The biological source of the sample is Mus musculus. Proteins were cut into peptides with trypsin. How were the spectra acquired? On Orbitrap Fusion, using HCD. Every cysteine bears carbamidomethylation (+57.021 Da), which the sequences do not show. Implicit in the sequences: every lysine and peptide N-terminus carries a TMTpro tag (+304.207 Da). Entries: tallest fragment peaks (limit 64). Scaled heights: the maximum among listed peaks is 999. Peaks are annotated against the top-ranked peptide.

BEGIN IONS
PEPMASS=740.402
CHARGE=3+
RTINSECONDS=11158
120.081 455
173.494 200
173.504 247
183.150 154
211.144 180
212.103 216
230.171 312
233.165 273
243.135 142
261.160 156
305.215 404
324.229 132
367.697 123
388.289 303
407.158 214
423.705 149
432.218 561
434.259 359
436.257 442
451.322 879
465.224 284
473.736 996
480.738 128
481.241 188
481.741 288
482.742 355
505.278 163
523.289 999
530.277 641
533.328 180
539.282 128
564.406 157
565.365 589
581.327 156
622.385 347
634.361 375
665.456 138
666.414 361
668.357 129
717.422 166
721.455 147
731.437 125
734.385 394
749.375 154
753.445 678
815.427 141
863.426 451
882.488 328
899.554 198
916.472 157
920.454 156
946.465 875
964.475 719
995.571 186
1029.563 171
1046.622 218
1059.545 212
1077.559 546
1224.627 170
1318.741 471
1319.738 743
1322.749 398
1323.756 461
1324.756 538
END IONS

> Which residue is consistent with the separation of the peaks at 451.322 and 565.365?
The interval measures 114.043 and matches asparagine (N), residue mass 114.043.

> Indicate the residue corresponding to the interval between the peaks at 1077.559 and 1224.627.
Gap 147.068: phenylalanine (F), residue mass 147.068.

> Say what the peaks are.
[(523.289, "b2"), (451.322, "y1"), (946.465, "b6-H2O"), (964.475, "b6"), (753.445, "y4"), (565.365, "y2"), (1077.559, "b7"), (120.081, "imm. F"), (863.426, "b5"), (436.257, "b1"), (305.215, "cleaved tag"), (734.385, "b4"), (666.414, "y3"), (882.488, "y5"), (1059.545, "b7-H2O"), (995.571, "y6"), (1224.627, "b8"), (505.278, "b2-H2O")]

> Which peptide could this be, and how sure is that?
  MSPNETLFLESTNK, probability 0.99

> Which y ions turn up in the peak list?
y1, y2, y3, y4, y5 and y6.

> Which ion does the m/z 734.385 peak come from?
Ion: b4. m/z: 734.385. Corresponds to the first 4 residues (MSPN), charge 1+.